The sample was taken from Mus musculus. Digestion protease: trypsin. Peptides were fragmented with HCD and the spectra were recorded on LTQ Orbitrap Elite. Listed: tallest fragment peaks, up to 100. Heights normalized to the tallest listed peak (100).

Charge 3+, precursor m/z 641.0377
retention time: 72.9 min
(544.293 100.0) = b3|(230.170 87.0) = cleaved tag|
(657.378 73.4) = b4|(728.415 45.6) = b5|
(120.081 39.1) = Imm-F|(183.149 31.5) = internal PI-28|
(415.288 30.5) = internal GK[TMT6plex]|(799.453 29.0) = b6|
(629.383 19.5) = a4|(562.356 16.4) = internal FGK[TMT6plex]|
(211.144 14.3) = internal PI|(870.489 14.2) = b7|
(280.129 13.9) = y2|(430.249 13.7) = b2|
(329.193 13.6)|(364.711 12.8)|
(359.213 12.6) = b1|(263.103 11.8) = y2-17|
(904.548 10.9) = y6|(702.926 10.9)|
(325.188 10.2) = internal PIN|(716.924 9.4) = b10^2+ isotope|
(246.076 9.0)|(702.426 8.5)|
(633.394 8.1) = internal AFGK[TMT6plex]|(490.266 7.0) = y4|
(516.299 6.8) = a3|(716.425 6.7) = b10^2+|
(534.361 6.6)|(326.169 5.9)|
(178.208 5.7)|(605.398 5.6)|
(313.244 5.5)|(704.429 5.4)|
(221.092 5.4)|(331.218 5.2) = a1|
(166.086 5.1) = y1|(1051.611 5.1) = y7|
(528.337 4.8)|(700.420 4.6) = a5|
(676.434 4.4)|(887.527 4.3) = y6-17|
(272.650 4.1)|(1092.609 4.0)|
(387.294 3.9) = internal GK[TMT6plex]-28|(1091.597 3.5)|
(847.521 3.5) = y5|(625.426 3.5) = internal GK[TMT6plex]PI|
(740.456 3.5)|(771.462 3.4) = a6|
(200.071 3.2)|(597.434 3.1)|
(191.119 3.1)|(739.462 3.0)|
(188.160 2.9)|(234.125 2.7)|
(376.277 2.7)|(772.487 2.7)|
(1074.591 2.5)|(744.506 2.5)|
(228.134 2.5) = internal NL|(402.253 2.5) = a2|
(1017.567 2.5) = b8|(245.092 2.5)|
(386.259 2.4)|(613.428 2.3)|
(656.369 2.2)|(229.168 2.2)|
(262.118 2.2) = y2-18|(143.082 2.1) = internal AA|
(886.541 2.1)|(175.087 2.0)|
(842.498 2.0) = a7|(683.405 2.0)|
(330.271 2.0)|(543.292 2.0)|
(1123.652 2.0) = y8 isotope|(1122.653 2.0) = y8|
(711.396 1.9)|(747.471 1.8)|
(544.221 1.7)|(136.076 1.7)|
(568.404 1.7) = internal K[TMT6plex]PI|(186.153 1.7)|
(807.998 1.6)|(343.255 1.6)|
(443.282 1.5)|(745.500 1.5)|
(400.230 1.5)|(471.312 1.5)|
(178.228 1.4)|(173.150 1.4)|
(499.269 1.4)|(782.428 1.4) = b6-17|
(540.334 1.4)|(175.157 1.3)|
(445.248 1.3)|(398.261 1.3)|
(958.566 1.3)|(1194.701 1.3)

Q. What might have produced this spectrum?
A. [TMT6plex]-EANLAAAFGK[TMT6plex]PINF
Estimated probability: 99%
Alternative assignments: none close